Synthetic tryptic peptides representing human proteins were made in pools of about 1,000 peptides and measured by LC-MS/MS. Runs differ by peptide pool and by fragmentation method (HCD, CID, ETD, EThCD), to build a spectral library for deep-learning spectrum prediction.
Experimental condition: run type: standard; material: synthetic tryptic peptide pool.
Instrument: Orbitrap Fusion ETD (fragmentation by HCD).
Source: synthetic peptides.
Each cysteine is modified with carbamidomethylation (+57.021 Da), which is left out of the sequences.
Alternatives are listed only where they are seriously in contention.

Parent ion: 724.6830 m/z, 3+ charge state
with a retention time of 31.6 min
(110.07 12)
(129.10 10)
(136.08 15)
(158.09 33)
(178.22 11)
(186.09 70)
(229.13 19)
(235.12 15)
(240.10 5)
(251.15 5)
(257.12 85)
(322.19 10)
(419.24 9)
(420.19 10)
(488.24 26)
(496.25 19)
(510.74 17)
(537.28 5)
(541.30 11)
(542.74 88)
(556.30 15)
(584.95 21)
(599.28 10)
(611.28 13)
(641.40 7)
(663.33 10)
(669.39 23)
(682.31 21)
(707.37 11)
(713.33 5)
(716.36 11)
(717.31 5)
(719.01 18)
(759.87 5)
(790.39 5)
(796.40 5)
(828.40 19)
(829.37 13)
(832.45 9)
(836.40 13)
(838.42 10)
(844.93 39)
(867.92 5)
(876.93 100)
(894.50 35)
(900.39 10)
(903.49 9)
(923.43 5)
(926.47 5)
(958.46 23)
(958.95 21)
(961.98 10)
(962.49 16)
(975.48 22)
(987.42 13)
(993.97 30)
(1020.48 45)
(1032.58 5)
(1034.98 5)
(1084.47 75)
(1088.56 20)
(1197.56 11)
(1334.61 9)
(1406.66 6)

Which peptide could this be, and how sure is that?
NAAYPHLAHLPSAM(+15.99)ADSSFR
Confidence in the match: confident

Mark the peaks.
322.19 [y2+ +FR] | 496.25 [y4+ +SS] | 611.28 [y5+ +D] | 682.31 [y6+ +A] | 900.39 [y8+ +AM(+15.99)] | 987.42 [y9+ +S] | 1084.47 [y10+ +P] | 542.74 [y10++] | 1197.56 [y11+ +L] | 599.28 [y11++] | 1334.61 [y12+ +H] | 759.87 [y14++ +LA] | 828.40 [y15++ +H] | 876.93 [y16++ +P] | 958.46 [y17++ +Y] | 993.97 [y18++ +A] | 186.09 [b2+ +NA] | 257.12 [b3+ +A] | 420.19 [b4+ +Y] | 838.42 [b8+] | 975.48 [b9+ +H] | 488.24 [b9++] | 1088.56 [b10+ +L] | 923.43 [y9-CH4SO+] | 1020.48 [y10-CH4SO+] | 510.74 [y10-CH4SO++] | 796.40 [y15-CH4SO++] | 844.93 [y16-CH4SO++] | 867.92 [y16-H2O++] | 926.47 [y17-CH4SO++] | 961.98 [y18-CH4SO++] | 240.10 [b3-NH3+] | 158.09 [a2+] | 229.13 [a3+] | 719.01 [precursor-NH3+++] | 235.12 [internal PH] | 251.15 [internal HL] | 419.24 [internal PHLA] | 556.30 [internal PHLAH] | 669.39 [internal PHLAHL] | 110.07 [H immonium] | 136.08 [Y immonium] | 958.95 [y17++ isotope] | 962.49 [y18-CH4SO++ isotope]

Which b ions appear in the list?
b2, b3, b4, b8, b9 and b10.